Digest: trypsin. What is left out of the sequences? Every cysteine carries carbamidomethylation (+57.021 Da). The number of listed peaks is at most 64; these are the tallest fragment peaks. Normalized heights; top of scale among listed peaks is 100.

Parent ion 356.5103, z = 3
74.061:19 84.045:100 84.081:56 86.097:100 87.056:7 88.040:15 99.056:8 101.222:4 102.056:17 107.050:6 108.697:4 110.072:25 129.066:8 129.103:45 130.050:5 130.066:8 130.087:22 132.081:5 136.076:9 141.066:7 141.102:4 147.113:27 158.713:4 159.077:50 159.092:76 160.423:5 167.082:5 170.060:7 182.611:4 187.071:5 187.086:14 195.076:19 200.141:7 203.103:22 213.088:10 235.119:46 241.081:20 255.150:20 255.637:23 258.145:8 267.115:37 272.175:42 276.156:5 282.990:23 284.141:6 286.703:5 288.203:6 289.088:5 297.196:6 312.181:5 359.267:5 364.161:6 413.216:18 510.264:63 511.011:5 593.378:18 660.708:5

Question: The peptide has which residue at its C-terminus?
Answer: K (lysine).

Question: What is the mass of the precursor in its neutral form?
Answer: 1066.509 Da, where the mass equals 3 times (m/z − 1.00728).

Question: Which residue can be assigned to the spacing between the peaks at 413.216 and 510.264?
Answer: Spacing 97.048 -> proline (P), residue mass 97.053.

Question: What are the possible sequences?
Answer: EEWIPHEK [near certain, 99%]

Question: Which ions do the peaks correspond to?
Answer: 74.061 is y1++, 84.045 is imm(E-H2O), 84.081 is imm(K-NH3), 86.097 is imm(L/I), 102.056 is a1, 110.072 is imm(H), 129.103 is y1-H2O, 130.066 is y2-NH3++, 130.087 is y1-NH3, 147.113 is y1, 159.092 is imm(W), 241.081 is b2-H2O, 255.637 is y4++, 258.145 is y2-H2O, 276.156 is y2, 312.181 is y5++, 364.161 is internal-PHE, 413.216 is y3, 510.264 is y4

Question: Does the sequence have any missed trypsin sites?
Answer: None were missed.

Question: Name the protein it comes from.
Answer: DNA polymerase I (polA, A0A7K1P085, Helicobacter pylori), residues 449 to 456.

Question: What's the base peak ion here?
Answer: Identity of m/z 86.097: imm(L/I) - the immonium ion of leucine or isoleucine.